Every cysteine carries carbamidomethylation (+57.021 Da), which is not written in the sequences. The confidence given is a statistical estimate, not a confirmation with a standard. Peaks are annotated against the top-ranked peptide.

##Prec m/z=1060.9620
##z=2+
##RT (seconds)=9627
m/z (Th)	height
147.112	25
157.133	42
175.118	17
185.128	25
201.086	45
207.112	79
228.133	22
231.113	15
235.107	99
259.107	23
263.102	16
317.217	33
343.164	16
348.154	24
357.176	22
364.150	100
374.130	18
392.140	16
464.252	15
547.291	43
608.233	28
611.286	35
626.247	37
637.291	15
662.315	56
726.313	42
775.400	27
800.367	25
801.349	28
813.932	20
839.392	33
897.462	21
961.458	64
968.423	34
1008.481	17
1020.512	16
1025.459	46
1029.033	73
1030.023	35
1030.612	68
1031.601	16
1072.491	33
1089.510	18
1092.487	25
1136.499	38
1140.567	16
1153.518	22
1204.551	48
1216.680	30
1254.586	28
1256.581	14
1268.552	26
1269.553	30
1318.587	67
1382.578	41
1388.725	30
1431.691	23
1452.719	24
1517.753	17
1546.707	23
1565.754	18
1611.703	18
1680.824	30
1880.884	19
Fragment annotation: 147.112: y1; 317.217: y3; 464.252: y4; 611.286: y5; 726.313: y6; 839.392: y7; 1025.459: y9; 1153.518: y10; 1268.552: y11; 1382.578: y12; 235.107: b2; 364.150: b3; 626.247: b5; 547.291: y5-CH4SO; 662.315: y6-CH4SO; 775.400: y7-CH4SO; 961.458: y9-CH4SO; 1136.499: y10-NH3; 1204.551: y11-CH4SO; 1318.587: y12-CH4SO; 1546.707: y14-CH4SO; 608.233: b5-H2O; 207.112: a2; 348.154: internal AEF; 1269.553: y11 13C
Leading candidate: YAEFDLNDQGEIDM(ox)M(ox)GLK
Match probability: 99%
Modifications: oxidation on M14 and oxidation on M15
Calculated mass: 2119.9078 Da
Error: +0.8 ppm
Bond coverage: 13 of 17
Species: Danio rerio
Likely co-fragmented peptide: IKAEYEGDGEPTIFVAVAGR [z=2] - 175.118: y1; 1092.487: b10; 1517.753: y15; 1680.824: y16; 1880.884: y18

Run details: Sample origin: Danio rerio. For digestion, trypsin was used. Spectra were acquired on Q Exactive.